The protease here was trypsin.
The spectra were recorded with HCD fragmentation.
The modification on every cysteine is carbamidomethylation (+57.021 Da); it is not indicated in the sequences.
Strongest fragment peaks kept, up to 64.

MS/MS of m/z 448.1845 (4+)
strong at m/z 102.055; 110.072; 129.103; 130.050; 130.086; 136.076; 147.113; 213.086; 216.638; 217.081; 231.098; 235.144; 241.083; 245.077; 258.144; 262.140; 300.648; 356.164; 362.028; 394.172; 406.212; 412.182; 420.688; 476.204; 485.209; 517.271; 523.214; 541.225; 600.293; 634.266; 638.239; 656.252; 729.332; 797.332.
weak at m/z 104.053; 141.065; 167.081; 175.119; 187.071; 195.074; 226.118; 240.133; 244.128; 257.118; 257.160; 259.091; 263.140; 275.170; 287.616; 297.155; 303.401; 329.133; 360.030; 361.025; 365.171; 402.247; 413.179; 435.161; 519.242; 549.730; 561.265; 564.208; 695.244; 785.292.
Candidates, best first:
1. EGKDEDEEEEGHMQK (90%)
Molecular formula: C70H108N20O33S; Calculated mass: 1788.7108 Da; Matched intensity: 57%; Bond coverage: 6 of 14; Peptide ends: one end was not made by the enzyme
Ions assigned: 102.055: a1, 104.053: M immonium, 110.072: H immonium, 129.103: y1-H2O, 130.086: y1-NH3, 147.113: y1, 187.071: b2, 217.081: internal DE-CO, 231.098: internal EE-CO, 241.083: internal EE-H2O, 244.128: internal KD, 245.077: internal DE, 257.160: y2-H2O, 258.144: y2-NH3, 259.091: internal EE, 275.170: y2, 297.155: b3-H2O, 300.648: y5^2+, 356.164: y6-H2O^2+, 365.171: y6^2+, 406.212: y3, 412.182: b4-H2O, 420.688: y7-H2O^2+, 485.209: y8-H2O^2+, 541.225: b5-H2O, 549.730: y9-H2O^2+, 600.293: y5, 656.252: b6-H2O, 729.332: y6, 785.292: b7-H2O